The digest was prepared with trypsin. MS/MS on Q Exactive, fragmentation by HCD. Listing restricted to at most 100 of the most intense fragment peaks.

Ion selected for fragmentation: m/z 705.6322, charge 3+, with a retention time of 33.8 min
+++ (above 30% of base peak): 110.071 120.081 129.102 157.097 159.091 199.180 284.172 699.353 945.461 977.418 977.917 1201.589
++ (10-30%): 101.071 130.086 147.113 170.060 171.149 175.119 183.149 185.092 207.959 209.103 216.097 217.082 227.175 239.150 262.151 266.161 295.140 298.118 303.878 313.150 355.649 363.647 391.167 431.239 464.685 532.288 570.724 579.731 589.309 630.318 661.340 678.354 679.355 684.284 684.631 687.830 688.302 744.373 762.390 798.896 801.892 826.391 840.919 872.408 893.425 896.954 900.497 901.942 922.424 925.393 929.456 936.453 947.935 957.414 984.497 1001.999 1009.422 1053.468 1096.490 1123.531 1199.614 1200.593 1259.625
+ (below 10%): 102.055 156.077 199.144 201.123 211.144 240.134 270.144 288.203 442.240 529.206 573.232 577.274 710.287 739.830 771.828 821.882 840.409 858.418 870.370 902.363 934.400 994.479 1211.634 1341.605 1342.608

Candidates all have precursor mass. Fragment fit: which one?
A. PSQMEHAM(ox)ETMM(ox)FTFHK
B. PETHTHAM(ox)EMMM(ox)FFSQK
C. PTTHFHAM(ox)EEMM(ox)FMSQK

A, PSQMEHAM(ox)ETMM(ox)FTFHK. Matched b and y ions: 17 for A, 3 for B and 2 for C.

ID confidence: very likely
Peak labels: 101.07 immonium Q, 102.06 immonium E, 110.07 immonium H, 120.08 immonium F, 129.10 y1-H2O, 130.09 y1-NH3, 147.11 y1, 157.10 a2, 185.09 b2, 266.16 y2-H2O, 284.17 y2, 295.14 b3-H2O, 313.15 b3, 355.65 b6++, 391.17 b7++, 431.24 y3, 464.69 b8++, 529.21 b9++, 532.29 y4, 570.72 b10-H2O++, 573.23 b5, 579.73 b10++, 661.34 y5-H2O, 679.36 y5, 710.29 b6, 739.83 y12-CH4SO++, 762.39 y6-CH4SO, 771.83 y12++, 826.39 y6, 977.42 y16-CH4SO++, 977.92 y16-CH4SO++ 13C, 994.48 y8-CH4SO, 1009.42 y16++